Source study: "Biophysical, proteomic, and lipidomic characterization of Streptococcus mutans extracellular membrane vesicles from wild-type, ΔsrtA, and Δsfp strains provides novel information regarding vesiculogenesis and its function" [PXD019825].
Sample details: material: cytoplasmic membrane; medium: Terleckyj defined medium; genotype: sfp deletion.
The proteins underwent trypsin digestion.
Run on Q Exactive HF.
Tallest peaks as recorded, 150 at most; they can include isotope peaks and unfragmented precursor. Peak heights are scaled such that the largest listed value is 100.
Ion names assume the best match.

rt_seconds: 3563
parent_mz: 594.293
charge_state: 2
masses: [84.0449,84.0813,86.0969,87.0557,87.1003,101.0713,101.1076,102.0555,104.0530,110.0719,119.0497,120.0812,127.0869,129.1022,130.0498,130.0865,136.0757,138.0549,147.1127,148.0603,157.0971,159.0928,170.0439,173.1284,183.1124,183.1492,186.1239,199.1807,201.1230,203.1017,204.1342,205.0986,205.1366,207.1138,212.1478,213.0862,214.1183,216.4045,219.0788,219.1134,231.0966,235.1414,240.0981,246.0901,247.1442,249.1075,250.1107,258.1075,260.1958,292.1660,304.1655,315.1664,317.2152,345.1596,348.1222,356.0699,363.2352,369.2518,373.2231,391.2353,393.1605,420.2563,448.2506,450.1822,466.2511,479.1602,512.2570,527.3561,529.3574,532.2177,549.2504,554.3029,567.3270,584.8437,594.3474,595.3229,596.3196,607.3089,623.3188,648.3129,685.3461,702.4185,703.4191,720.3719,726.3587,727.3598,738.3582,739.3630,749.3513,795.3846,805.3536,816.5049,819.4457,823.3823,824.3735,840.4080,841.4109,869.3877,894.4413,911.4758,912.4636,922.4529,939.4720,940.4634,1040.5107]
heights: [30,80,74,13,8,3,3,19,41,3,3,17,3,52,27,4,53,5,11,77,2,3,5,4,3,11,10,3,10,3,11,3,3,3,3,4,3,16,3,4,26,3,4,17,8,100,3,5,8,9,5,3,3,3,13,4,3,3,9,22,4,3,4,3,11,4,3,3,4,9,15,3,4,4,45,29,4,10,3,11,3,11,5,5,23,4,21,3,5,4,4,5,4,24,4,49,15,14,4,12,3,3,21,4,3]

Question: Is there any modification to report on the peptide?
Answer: No modifications to list.

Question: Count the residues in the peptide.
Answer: The peptide has 10 residues.

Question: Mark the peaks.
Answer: 148.0603 is y1 +E; 249.1075 is y2 +T; 292.1660 is b2 +KY; 391.2353 is b3 +V; 448.2506 is b4 +G; 726.3587 is b6 +FM; 840.4080 is b7 +N; 939.4720 is b8 +V; 1040.5107 is b9 +T; 130.0498 is y1-H2O; 231.0966 is y2-H2O; 373.2231 is b3-H2O; 823.3823 is b7-NH3; 922.4529 is b8-NH3; 512.2570 is b9-NH3++; 101.1076 is a1; 363.2352 is a3; 420.2563 is a4; 911.4758 is a8; 129.1022 is internal VG-CO; 157.0971 is internal VG; 173.1284 is internal VT-CO; 183.1124 is internal VT-H2O; 186.1239 is internal NV-CO; 201.1230 is internal VT; 205.0986 is internal GF; 214.1183 is internal NV; 246.0901 is internal MN; 304.1655 is internal VGF; 315.1664 is internal NVT; 345.1596 is internal MNV; 393.1605 is internal FMN; 450.1822 is internal GFMN; 84.0449 is imm(E-H2O); 84.0813 is imm(K-NH3); 87.0557 is imm(N); 102.0555 is imm(E); 104.0530 is imm(M); 120.0812 is imm(F); 136.0757 is imm(Y); 250.1107 is y2 isotope; 727.3598 is b6 isotope; 841.4109 is b7 isotope

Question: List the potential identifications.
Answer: KYVGFMNVTE
Confidence in the match: 0.99

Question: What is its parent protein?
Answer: Protein translocase subunit SecY (secY, A0AAX1K0Z6), residues 425 to 434.

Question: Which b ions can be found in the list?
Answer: b2, b3, b4, b6, b7, b8 and b9.

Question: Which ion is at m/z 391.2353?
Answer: The peak at m/z 391.2353 is the ion b3, which here means the first 3 residues (KYV), charge 1+.